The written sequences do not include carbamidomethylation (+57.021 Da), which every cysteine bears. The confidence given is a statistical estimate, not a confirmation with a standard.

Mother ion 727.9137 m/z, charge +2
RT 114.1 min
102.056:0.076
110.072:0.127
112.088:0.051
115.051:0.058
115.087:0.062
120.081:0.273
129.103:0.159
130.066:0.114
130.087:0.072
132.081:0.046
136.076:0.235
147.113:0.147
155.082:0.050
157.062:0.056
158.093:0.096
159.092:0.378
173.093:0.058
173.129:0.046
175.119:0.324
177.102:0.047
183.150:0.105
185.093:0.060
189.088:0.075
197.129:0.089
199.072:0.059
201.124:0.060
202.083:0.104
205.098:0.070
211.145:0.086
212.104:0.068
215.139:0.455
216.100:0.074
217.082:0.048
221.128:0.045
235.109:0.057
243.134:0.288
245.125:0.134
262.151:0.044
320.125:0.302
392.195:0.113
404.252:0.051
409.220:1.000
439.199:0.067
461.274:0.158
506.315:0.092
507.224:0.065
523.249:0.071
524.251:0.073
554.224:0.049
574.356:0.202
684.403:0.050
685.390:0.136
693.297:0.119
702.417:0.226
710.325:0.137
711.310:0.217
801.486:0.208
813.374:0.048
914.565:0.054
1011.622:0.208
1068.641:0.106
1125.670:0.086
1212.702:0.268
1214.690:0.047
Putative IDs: {"LESGGPLVQLGGSLK": "high"}
Mods: none
Elemental formula: C64H111N17O21
Theoretical neutral mass: 1453.8140 Da
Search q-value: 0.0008
Cleavage: one end was not made by the enzyme
Order not fixed by the main ion series: L1-E2, G12-L14
Peak assignments:
  147.113 y(1)
  404.252 y(4)
  461.274 y(5)
  574.356 y(6)
  702.417 y(7)
  801.486 y(8)
  914.565 y(9)
  1011.622 y(10)
  506.315 y(10)²⁺
  1068.641 y(11)
  1125.670 y(12)
  1212.702 y(13)
  243.134 b(2)
  129.103 y(1)-H2O
  130.087 y(1)-NH3
  684.403 y(7)-H2O
  685.390 y(7)-NH3
  523.249 b(6)-H2O
  215.139 a(2)
  202.083 int. SGG
  212.104 int. GGP
  102.056 immonium E

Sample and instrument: The protease here was trypsin. The peptide ions were fragmented by HCD; the mass spectrometer was Q Exactive HF.